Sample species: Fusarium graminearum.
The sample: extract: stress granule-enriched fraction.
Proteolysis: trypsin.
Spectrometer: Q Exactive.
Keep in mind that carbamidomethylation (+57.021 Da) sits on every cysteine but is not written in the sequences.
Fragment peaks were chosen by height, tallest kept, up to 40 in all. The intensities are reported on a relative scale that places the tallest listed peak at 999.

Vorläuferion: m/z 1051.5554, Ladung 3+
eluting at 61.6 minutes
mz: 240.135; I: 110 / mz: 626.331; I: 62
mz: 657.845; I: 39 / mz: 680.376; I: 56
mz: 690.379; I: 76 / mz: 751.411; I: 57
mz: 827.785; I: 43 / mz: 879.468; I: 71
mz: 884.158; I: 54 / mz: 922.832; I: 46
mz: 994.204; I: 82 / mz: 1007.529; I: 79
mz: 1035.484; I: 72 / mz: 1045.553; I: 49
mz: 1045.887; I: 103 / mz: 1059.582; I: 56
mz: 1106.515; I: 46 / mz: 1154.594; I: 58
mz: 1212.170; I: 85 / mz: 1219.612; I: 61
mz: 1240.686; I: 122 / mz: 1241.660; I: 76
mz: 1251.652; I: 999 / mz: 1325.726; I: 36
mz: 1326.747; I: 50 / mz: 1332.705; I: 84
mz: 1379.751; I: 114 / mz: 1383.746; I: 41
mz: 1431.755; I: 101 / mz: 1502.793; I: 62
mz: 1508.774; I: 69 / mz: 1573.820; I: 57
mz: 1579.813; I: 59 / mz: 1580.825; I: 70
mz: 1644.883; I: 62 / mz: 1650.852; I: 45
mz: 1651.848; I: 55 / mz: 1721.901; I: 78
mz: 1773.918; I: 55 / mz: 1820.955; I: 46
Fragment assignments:
y5: 680.376
y6 +A: 751.411
y7 +Q: 879.468
y8 +Q: 1007.529
y9 +F: 1154.594
y10 +P: 1251.652
y10++: 626.331
y11 +K: 1379.751
y11++: 690.379
y12 +E: 1508.774
y13 +A: 1579.813
y14 +A: 1650.852
y15 +A: 1721.901
y16 +V: 1820.955
y19++ +ALL: 1059.582
y22++ +PHA: 1212.170
y23++ +G: 1240.686
y25++ +GL: 1325.726
b11: 1035.484
b12 +A: 1106.515
b13 +L: 1219.612
b14 +L: 1332.705
b15 +V: 1431.755
b16 +A: 1502.793
b17 +A: 1573.820
b18 +A: 1644.883
b19 +E: 1773.918
b14-H2O++: 657.845
precursor-H2O+++: 1045.553
precursor-NH3+++: 1045.887
y13 isotope: 1580.825
y14 isotope: 1651.848
Proposed peptide: ATTNDGLGPHAALLVAAAEKPFQQATQYIR
Chance of being right: 0.99
Also possible: none close
Cleavages seen: 18 of 29 | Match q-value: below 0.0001 | Protein match: alcohol dehydrogenase (FUG_LOCUS474722, A0A2H3HJW1) | Location: 237-266